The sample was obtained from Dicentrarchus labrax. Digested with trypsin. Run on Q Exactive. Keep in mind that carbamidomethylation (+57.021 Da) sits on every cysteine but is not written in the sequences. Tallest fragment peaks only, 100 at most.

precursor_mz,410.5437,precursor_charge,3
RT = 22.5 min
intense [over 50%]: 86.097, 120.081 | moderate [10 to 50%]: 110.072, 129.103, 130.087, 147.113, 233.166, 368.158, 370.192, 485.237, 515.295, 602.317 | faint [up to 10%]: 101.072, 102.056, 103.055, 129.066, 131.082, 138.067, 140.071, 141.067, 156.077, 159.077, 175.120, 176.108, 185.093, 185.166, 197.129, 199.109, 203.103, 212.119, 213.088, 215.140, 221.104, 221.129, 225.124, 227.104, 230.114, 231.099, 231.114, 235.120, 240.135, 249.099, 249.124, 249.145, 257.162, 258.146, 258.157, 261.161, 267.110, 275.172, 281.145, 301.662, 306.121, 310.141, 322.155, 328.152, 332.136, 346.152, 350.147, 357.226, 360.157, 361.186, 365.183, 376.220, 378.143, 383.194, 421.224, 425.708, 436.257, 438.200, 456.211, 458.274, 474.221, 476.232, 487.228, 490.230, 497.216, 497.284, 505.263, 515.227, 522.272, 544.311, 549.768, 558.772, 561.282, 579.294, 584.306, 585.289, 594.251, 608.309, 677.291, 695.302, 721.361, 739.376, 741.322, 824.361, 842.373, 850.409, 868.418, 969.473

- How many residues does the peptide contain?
  The peptide has 10 residues.

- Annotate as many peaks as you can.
  86.10: L/I immonium
101.07: Q immonium
102.06: E immonium
110.07: H immonium
120.08: F immonium
129.10: y1-H2O
130.09: y1-NH3
147.11: y1
199.11: PE-CO internal
203.10: TE-CO internal
213.09: TE-H2O internal
221.13: FT-CO internal
227.10: PE internal
230.11: TQ internal
231.10: TE internal
231.11: FT-H2O internal
233.17: a2
235.12: HP internal
249.10: EH-H2O internal
249.12: FT internal
257.16: y2-H2O
258.15: y2-NH3
261.16: b2
267.11: EH internal
275.17: y2
301.66: y5 2+
310.14: PET-H2O internal
328.15: PET internal
350.15: TEH-H2O internal
361.19: y6-H2O 2+
368.16: TEH internal
370.19: y6 2+
376.22: y3
425.71: y7-H2O 2+
456.21: PETQ internal
476.23: y8-H2O 2+
485.24: y8 2+
505.26: y4
515.23: FTEH internal
549.77: y9-H2O 2+
558.77: y9 2+
584.31: y5-H2O
585.29: y5-NH3
602.32: y5
721.36: y6-H2O
739.38: y6
850.41: y7-H2O
868.42: y7
969.47: y8

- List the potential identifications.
  #1 LFTEHPETQK - near certain